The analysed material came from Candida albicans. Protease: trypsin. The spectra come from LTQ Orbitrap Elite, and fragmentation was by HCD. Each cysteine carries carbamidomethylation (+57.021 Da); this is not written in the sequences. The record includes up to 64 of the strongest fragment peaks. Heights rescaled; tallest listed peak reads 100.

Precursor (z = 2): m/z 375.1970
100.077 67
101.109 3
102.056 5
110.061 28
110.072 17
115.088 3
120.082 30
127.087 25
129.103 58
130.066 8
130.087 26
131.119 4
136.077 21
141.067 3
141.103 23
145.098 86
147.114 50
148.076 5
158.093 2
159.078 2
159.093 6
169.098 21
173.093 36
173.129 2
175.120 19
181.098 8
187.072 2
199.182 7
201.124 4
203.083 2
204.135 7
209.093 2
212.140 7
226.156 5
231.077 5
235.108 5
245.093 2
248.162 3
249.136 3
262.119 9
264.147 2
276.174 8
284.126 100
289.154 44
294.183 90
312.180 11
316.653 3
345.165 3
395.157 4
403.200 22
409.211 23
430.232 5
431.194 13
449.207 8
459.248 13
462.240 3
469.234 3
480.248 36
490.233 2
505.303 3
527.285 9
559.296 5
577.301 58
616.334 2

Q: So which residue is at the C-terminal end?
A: It is lysine (K).

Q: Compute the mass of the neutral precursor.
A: Multiplying (m/z − 1.00728) by 2 gives a neutral mass of 748.379 Da.

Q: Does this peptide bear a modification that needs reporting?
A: No modification to report.

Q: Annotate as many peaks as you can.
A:
m/z 101.11: immonium K
m/z 120.08: immonium F
m/z 129.10: y1-H2O
m/z 130.09: y1-NH3
m/z 141.10: internal PA-CO
m/z 145.10: a2
m/z 147.11: y1
m/z 159.08: internal AD-CO
m/z 169.10: internal PA
m/z 173.09: b2
m/z 187.07: internal AD
m/z 276.17: y2-H2O
m/z 284.13: internal PAD
m/z 289.15: y5 2+
m/z 294.18: y2
m/z 409.21: y3
m/z 431.19: internal PADF
m/z 462.24: y4-H2O
m/z 480.25: y4
m/z 559.30: y5-H2O
m/z 577.30: y5

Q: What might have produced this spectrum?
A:
- ATPADFK 0.98